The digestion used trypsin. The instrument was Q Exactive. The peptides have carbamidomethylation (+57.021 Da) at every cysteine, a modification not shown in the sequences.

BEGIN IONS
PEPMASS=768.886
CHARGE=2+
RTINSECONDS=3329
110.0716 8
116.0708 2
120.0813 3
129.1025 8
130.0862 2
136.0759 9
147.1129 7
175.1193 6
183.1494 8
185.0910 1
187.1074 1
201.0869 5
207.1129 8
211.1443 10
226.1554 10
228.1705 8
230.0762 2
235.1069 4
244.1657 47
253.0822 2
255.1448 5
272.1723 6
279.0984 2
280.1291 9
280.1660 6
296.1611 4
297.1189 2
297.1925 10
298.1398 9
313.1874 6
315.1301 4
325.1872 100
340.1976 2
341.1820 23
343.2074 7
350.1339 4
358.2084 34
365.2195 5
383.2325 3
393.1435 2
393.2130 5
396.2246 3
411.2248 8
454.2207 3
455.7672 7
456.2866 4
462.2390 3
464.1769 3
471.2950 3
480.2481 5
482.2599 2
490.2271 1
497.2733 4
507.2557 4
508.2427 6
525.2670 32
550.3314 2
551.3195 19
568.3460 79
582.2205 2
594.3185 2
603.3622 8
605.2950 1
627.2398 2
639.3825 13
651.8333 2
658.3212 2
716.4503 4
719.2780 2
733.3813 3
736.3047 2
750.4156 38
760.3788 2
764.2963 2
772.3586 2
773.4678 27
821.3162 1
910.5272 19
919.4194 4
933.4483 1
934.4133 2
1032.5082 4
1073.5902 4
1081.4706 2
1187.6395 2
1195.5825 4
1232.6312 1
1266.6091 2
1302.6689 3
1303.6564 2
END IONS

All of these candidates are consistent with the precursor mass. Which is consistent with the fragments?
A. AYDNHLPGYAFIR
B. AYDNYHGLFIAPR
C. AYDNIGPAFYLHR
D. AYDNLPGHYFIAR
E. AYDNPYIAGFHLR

The answer is B, AYDNYHGLFIAPR. Match counts for b and y ions: 9 for A, 22 for B, 9 for C, 9 for D and 9 for E.

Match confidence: 0.99
Explained peaks:
110.0716 imm(H)
120.0813 imm(F)
136.0759 imm(Y)
175.1193 y1
207.1129 a2
235.1069 b2
255.1448 y2-NH3
272.1723 y2
343.2074 y3
350.1339 b3
393.1435 int(YDN)
455.7672 y8 2+
456.2866 y4
464.1769 b4
594.3185 y10 2+
603.3622 y5
627.2398 b5
651.8333 y11 2+
716.4503 y6
736.3047 a6
760.3788 prec-NH3 2+
764.2963 b6
773.4678 y7
821.3162 b7
910.5272 y8
934.4133 b8
1073.5902 y9
1081.4706 b9
1187.6395 y10
1302.6689 y11